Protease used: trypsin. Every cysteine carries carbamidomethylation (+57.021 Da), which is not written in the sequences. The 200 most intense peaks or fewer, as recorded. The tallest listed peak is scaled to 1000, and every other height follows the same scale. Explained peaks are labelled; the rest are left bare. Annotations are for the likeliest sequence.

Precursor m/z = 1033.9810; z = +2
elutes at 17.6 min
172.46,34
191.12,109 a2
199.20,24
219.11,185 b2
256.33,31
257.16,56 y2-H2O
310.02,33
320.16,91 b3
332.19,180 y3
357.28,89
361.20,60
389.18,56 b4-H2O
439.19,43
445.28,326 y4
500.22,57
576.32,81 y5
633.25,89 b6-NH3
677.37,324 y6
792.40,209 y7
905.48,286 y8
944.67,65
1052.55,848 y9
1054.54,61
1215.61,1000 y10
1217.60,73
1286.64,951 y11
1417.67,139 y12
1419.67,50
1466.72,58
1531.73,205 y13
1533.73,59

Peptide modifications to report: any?
No modifications to list.

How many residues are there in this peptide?
Residues: 18.

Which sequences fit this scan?
AFTSENMAYFIDTMLGQK (0.99)

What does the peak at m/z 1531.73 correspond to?
m/z 1531.73 corresponds to y13, i.e. the last 13 residues (NMAYFIDTMLGQK), charge 1+.

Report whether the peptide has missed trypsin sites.
No missed sites.

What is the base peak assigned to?
The annotation at m/z 1215.61 is y10, which stands for the last 10 residues (YFIDTMLGQK), charge 1+.

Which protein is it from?
Lipoprotein (BCM300_00096, A0A238GTN4, Helicobacter pylori), residues 286 to 303 (other genes whose proteins hold it: 8).